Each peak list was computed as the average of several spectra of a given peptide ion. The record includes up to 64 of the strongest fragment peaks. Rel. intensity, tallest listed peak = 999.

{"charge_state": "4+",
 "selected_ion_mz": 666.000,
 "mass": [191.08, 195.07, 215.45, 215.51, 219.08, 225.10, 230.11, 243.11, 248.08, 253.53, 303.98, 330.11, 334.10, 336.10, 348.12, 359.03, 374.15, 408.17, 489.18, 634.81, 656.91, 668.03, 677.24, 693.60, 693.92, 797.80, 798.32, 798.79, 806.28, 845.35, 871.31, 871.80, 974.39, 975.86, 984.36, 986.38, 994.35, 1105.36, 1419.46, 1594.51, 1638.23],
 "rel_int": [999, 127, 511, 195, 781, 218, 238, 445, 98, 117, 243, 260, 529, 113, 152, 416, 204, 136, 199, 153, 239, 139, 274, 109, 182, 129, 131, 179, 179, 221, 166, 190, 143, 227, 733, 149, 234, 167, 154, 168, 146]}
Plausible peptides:
1. SMDMTQPEGEHSAHEGMEGMDMSH [90%]
Modified residues: none
From protein: Cytochrome bo(3) ubiquinol oxidase subunit 2 (cyoA, P0ABJ1)
Position in protein: 287-310
Species: Escherichia coli
Residues whose order the peaks leave open: S1-M2, M4-Q6, P7-E8, G9-E15, G16-M17, G19-M20, S23-H24
Peak annotations:
m/z 191.08: a2
m/z 219.08: b2
m/z 225.10: y2-H2O
m/z 230.11: internal TQ
m/z 243.11: y2
m/z 330.11: y6-H2O++
m/z 334.10: b3
m/z 348.12: internal DMT
m/z 374.15: y3
m/z 489.18: y4
m/z 677.24: y6
m/z 806.28: y7
m/z 871.31: y16++
m/z 984.36: y18++
m/z 994.35: y9
m/z 1105.36: y10-H2O

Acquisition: The origin of the sample is Escherichia coli. Fragmentation was done with HCD.